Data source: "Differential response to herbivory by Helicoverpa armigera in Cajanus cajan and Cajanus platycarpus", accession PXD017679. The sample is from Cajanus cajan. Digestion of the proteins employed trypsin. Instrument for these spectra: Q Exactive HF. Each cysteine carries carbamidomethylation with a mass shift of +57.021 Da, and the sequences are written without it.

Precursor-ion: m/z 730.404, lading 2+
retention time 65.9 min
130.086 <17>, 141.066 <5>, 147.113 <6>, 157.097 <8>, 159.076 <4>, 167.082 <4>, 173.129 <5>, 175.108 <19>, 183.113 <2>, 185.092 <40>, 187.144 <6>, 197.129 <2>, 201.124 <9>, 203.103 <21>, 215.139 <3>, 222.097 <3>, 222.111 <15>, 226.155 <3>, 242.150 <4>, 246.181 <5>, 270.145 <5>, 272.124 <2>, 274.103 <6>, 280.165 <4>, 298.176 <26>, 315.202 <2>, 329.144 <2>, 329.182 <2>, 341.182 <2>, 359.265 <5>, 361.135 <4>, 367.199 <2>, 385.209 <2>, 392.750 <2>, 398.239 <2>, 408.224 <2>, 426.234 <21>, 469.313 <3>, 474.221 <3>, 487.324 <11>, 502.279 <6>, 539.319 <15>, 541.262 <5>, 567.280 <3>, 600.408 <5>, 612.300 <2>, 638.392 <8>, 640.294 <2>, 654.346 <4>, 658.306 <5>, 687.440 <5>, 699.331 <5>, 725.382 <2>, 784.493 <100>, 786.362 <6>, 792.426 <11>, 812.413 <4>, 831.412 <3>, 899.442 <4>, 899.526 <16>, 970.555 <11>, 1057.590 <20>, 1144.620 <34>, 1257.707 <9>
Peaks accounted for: {"y1-17": 130.086, "internal SA-18": 141.066, "y1": 147.113, "internal SA": 159.076, "internal LS-28": 173.129, "a2": 175.108, "internal LS-18": 183.113, "b2-18": 185.092, "internal TL-28": 187.144, "internal TL-18": 197.129, "internal LS": 201.124, "b2": 203.103, "internal TL": 215.139, "internal LQ": 242.150, "y2": 246.181, "internal SAD": 274.103, "b3-18": 298.176, "internal SLQ": 329.182, "y3": 359.265, "internal SSAD": 361.135, "b4-18": 385.209, "y7^2": 392.750, "internal PSLQ": 426.234, "y4-18": 469.313, "y4": 487.324, "internal PSLQI": 539.319, "y5": 600.408, "internal PSLQIV": 638.392, "b7-18": 658.306, "y6": 687.440, "y7": 784.493, "y8": 899.526, "y9": 970.555, "y10": 1057.590, "y11": 1144.620, "y12": 1257.707}
ID: TTLSSADPSLQIVK
How sure: 99%
PTMs: none; Explained intensity: 80%; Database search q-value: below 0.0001; Organism: Cajanus cajan; Neutral mass: 1458.793 Da